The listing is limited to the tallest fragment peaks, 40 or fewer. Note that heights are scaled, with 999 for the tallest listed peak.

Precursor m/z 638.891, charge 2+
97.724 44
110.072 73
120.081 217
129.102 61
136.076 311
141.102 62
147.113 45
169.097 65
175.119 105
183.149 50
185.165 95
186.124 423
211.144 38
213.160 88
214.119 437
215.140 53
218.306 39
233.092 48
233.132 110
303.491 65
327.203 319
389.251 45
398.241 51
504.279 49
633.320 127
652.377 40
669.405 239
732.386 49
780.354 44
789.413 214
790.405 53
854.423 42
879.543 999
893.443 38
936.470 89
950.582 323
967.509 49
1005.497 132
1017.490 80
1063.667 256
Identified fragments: [(141.102, "internal AP-CO"), (169.097, "internal AP"), (175.119, "y1"), (183.149, "internal PI-CO"), (185.165, "internal VL-CO"), (186.124, "a2"), (211.144, "internal PI"), (213.160, "internal VL"), (214.119, "b2"), (327.203, "b3"), (398.241, "b4"), (652.377, "y6-NH3"), (669.405, "y6"), (879.543, "y8"), (950.582, "y9"), (1063.667, "y10")]
Matches: {"NVLAPIPNALVR": "90%"}
Modifications: none
Formula: C58H101N17O15
Matched intensity: 63%
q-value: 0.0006
Species: Drosophila melanogaster
Measured neutral mass: 1275.767 Da
Residues whose order the peaks leave open: N1-V2, P5-I6, P7-V11

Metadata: This one is from Drosophila melanogaster. Sample details: material: cultured cells; medium: Schneider's Drosophila medium; time: 48 h. Protein cleavage by trypsin. Fragmentation was carried out by HCD, with Q Exactive HF as the instrument.